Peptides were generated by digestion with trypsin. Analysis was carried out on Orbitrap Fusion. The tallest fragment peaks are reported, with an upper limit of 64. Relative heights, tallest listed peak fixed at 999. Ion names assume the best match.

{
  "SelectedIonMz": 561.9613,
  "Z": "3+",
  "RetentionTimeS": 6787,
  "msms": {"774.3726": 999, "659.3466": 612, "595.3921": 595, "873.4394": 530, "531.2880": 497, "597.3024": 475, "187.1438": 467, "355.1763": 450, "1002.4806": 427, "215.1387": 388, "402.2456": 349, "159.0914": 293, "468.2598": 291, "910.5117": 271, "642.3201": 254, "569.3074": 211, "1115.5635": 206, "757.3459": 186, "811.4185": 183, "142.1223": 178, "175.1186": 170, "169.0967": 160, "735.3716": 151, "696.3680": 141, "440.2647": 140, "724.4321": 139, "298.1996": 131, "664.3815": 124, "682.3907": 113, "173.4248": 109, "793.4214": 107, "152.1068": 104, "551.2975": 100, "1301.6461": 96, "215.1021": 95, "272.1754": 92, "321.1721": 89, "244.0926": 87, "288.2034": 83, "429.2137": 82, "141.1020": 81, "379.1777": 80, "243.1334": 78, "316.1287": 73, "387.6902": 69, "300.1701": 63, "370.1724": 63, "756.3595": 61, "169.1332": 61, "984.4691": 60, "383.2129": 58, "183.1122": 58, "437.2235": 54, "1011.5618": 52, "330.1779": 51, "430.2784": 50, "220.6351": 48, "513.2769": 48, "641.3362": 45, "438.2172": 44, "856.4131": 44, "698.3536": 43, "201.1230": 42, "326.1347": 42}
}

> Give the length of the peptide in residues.
14 residues.

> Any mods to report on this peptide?
Negative.

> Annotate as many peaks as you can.
175.1186	y1 +R
288.2034	y2 +L
402.2456	y3 +N
531.2880	y4 +E
659.3466	y5 +Q
330.1779	y5 2+
774.3726	y6 +D
387.6902	y6 2+
873.4394	y7 +V
437.2235	y7 2+
1002.4806	y8 +E
1115.5635	y9 +L
1301.6461	y10 +W
735.3716	y12 2+ +PA
215.1387	b2 +LT
569.3074	b5 +PAW
682.3907	b6 +L
513.2769	y4-H2O
641.3362	y5-H2O
642.3201	y5-NH3
321.1721	y5-H2O 2+
756.3595	y6-H2O
757.3459	y6-NH3
379.1777	y6-NH3 2+
856.4131	y7-NH3
984.4691	y8-H2O
551.2975	b5-H2O
664.3815	b6-H2O
793.4214	b7-H2O
187.1438	a2
141.1020	internal PA-CO
169.0967	internal PA
215.1021	internal VD
243.1334	internal LE
244.0926	internal DQ
272.1754	internal WL-CO
300.1701	internal WL
355.1763	internal PAW
429.2137	internal WLE
468.2598	internal PAWL
597.3024	internal PAWLE
696.3680	internal PAWLEV
159.0914	Imm-W

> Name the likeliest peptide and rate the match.
LTPAWLEVDQENLR (secure, 99%)
Likely also present: ITWEPPILR [z=2] - y5 595.3921, y6 724.4321, y7 910.5117, y8 1011.5618